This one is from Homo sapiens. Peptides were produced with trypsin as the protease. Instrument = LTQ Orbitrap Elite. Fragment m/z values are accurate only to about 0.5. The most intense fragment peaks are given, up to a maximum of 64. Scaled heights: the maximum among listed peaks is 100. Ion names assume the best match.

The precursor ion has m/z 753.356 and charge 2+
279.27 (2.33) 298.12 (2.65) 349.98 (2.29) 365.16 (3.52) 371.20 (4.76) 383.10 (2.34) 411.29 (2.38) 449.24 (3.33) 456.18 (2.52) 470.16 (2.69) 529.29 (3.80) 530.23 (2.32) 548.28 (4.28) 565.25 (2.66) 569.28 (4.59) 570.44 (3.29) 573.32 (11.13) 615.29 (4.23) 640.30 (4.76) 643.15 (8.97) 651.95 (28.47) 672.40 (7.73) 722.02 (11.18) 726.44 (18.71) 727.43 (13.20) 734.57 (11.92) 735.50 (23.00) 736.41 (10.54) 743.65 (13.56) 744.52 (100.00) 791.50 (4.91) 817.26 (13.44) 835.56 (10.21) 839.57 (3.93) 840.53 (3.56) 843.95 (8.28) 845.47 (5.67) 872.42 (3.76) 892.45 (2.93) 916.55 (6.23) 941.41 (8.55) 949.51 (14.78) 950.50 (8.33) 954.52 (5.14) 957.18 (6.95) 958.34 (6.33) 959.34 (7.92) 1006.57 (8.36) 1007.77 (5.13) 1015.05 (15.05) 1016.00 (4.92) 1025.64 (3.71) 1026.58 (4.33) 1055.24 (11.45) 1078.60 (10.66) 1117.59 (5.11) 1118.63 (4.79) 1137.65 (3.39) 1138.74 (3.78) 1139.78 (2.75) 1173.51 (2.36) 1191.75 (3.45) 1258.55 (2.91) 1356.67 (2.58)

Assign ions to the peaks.
y3 (371.20); y5 (573.32); y6 (672.40); y7 (835.56); y8 (949.51); y9 (1078.60); y10 (1191.75); y11-H2O++ (651.95); b3-NH3 (298.12); b4-NH3 (411.29); b8-NH3 (916.55); b10-H2O (1117.59); a5 (529.29); parent-H2O++ (744.52); y8 isotope (950.50)

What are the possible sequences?
QGELENYVSDGYK[+4.0251] [very high]

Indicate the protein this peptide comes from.
BAR/IMD domain-containing adapter protein 2 (BAIAP2, Q9UQB8), residues 172 to 184.

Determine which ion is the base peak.
The peak at m/z 744.52 belongs to parent-H2O++, i.e. the whole peptide after loss of water.

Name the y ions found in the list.
y3, y5, y6, y7, y8, y9 and y10.